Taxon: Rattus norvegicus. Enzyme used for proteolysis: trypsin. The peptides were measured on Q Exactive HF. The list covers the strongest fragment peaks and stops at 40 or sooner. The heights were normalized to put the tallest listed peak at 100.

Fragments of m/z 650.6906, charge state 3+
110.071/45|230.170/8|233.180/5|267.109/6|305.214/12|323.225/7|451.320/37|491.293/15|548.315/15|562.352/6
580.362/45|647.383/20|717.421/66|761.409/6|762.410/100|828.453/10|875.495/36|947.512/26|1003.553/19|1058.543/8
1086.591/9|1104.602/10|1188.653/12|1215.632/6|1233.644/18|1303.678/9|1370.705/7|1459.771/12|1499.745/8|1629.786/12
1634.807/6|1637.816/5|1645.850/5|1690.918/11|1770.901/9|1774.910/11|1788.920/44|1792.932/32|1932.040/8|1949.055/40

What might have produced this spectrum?
1) (tmtpro)-WGVDLQTEHEK(tmtpro) - near certain

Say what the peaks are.
110.071 (H immonium), 267.109 (int. EH), 305.214 (tag ion), 451.320 (y(1)+), 491.293 (b(1)+), 548.315 (b(2)+), 562.352 (y(2)-H2O+), 580.362 (y(2)+), 647.383 (b(3)+), 717.421 (y(3)+), 762.410 (b(4)+), 828.453 (y(4)-H2O+), 875.495 (b(5)+), 947.512 (y(5)+), 1003.553 (b(6)+), 1058.543 (y(6)-NH3+), 1086.591 (b(7)-H2O+), 1104.602 (b(7)+), 1188.653 (y(7)+), 1215.632 (b(8)-H2O+), 1233.644 (b(8)+), 1303.678 (y(8)+), 1370.705 (b(9)+), 1459.771 (y(10)+), 1499.745 (b(10)+)

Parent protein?
Asparaginyl-tRNA synthetase (Nars2, A0A8I6A5J1), residues 343 to 353 (not unique: other genes encoding it, 1).